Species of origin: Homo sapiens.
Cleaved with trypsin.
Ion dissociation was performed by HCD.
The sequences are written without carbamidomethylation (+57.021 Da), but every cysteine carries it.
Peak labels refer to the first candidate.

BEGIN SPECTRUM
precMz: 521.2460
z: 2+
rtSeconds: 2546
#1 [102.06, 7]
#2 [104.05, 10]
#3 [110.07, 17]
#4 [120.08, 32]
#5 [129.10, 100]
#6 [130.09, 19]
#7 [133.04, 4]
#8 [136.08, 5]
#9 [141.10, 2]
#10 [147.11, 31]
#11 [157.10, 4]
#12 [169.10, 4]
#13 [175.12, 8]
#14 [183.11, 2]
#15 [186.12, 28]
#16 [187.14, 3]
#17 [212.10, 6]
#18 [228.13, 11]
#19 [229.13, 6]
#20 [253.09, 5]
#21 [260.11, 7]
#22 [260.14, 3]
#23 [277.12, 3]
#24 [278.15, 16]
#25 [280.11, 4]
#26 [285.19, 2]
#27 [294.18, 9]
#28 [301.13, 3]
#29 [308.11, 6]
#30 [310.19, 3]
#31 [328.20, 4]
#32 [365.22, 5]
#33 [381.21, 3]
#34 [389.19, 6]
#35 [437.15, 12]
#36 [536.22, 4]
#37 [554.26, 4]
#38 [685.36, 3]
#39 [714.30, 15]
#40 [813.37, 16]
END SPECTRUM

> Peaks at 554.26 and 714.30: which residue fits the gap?
With a residue mass of 160.03, cysteine (C) with carbamidomethylation matches the gap of 160.04.

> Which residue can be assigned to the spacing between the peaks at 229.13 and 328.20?
Measured gap 99.07 versus residue mass 99.07: a match to valine (V).

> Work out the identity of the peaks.
102.06 is E immonium, 104.05 is M immonium, 120.08 is F immonium, 129.10 is y1-H2O, 130.09 is y1-NH3, 133.04 is C(cam) immonium, 147.11 is y1, 212.10 is b2-NH3, 229.13 is b2, 260.14 is y2-H2O, 278.15 is y2, 310.19 is b3-H2O, 328.20 is b3, 389.19 is y3-H2O, 437.15 is int CFE, 536.22 is int VCFE, 554.26 is y4, 714.30 is y5, 813.37 is y6

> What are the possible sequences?
[+43.0058]-GKVCFEMK
Probability correct: 99%
Lower-ranked matches: none in contention

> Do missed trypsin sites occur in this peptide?
1 left uncut: after K2.

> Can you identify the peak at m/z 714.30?
That's y5 at m/z 714.30, in other words the last 5 residues (CFEMK), charge 1+.

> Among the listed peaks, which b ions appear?
b2 and b3.

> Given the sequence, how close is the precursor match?
The m/z calculates to 521.2464, so the error is -0.8 ppm.